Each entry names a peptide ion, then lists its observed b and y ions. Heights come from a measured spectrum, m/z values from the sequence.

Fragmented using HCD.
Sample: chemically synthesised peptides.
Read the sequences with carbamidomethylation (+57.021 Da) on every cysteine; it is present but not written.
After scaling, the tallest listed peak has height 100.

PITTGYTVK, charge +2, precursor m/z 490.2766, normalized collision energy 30
147.113   36 <y1>
211.144   36 <b2>
246.181   8 <y2>
312.192   7 <b3>
347.229   7 <y3>
567.314   9 <y5>
633.324   5 <b6>
668.361   16 <y6>
769.409   100 <y7>
882.493   28 <y8>

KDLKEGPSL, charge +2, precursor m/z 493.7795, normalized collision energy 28
132.102   7 <y1>
219.134   5 <y2>
244.129   11 <b2>
316.187   11 <y3>
336.190   1 <b6++>
357.213   14 <b3>
373.208   11 <y4>
384.716   5 <b7++>
428.232   14 <b8++>
502.251   10 <y5>
614.351   5 <b5>
630.346   21 <y6>
671.372   6 <b6>
743.430   43 <y7>
768.425   2 <b7>
855.457   5 <b8>
858.457   100 <y8>

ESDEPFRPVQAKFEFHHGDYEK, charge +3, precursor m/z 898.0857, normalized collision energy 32
147.113   62 <y1>
439.219   37 <y3>
554.246   32 <y4>
611.267   76 <y5>
748.326   100 <y6>
861.374   37 <b7>
885.385   71 <y7>
1032.453   42 <y8>
1041.495   36 <b17++>
1116.553   95 <y18++>
1127.519   48 <b19++>
1161.496   53 <y9>
1185.553   36 <b10>
1238.588   55 <y20++>
1256.591   43 <b11>
1308.564   99 <y10>
1384.686   41 <b12>

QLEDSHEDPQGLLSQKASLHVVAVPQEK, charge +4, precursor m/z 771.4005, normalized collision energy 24
147.113   11 <y1>
242.150   19 <b2>
276.155   11 <y2>
501.267   52 <y4>
503.788   14 <y9++>
600.335   19 <y5>
618.760   23 <b11++>
671.372   46 <y6>
675.302   20 <b12++>
703.412   17 <y13++>
710.407   100 <y20+++>
731.844   15 <b13++>
738.698   56 <b20+++>
770.441   86 <y7>
804.743   24 <b22+++>
810.957   64 <y15++>
828.422   16 <b23+++>
837.450   22 <y23+++>
867.499   43 <y16++>
869.509   30 <y8>
947.817   45 <y26+++>
952.552   25 <y18++>
954.380   19 <b8>

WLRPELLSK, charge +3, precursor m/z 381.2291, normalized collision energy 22
147.113   5 <y1>
228.640   1 <b3++>
234.145   5 <y2>
300.171   1 <b2>
343.708   2 <y6++>
347.229   4 <y3>
398.229   1 <b6++>
421.758   19 <y7++>
456.272   1 <b3>
460.313   2 <y4>
478.300   100 <y8++>
498.287   1 <b8++>
589.356   1 <y5>
682.367   1 <b5>
686.408   2 <y6>
795.451   2 <b6>
908.535   1 <b7>